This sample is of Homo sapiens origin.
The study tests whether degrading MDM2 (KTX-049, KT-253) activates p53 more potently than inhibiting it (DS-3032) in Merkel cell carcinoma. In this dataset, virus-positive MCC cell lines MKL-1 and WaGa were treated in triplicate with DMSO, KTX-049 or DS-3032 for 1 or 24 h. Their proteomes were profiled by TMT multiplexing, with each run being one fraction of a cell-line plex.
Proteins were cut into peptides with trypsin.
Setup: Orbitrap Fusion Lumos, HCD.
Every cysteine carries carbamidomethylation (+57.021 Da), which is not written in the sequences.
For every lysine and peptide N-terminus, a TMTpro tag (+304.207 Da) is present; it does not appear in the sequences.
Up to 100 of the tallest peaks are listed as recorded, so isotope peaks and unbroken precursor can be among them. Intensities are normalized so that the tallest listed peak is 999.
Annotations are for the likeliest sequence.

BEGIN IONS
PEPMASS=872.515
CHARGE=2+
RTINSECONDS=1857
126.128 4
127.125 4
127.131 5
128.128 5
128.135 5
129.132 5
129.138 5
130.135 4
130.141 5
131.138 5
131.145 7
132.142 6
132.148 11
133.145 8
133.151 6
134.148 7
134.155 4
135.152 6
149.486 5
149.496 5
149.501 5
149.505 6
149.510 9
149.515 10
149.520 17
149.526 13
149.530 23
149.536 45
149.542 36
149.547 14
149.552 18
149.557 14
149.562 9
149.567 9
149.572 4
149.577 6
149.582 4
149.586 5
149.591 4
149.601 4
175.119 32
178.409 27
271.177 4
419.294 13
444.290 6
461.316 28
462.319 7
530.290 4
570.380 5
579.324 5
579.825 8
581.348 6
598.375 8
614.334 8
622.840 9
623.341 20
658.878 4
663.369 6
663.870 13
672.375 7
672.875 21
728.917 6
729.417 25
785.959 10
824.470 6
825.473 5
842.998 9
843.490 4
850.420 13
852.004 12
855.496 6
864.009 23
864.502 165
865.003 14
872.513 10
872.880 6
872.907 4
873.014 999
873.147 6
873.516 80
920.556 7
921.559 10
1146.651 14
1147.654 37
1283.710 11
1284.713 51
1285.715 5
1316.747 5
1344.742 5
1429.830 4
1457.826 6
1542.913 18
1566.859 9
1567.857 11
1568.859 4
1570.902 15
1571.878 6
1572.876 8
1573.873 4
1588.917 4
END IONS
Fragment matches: reporter ion 126.128, reporter ion 127.125, reporter ion 127.131, reporter ion 128.128, reporter ion 128.135, reporter ion 129.132, reporter ion 129.138, reporter ion 130.135, reporter ion 130.141, reporter ion 131.138, reporter ion 131.145, reporter ion 132.142, reporter ion 132.148, reporter ion 133.145, reporter ion 133.151, reporter ion 134.148, reporter ion 134.155, reporter ion 135.152, y1 175.119, y2-NH3 271.177, b1 461.316, b1 M+1 462.319, a2 570.380, b7++ 579.324, b2-NH3 581.348, b2 598.375, b8++ 622.840, b9-H2O++ 663.369, b9++ 672.375, b10++ 728.917, b4 824.470, b4 M+1 825.473, prec++ 872.513, y8 920.556, y10 1146.651, y11 1283.710
ID: RHPEYAVSVLLR (high)
Calculated monoisotopic mass: 1743.0116 Da; Explained intensity: 12%; Backbone bonds with an ion: 8 of 11; From protein: Albumin (ALB, P02769); Position in protein: 360-371; Observed mass: 1743.015 Da; Residues the ladder does not order: P3-E4, Y5-V7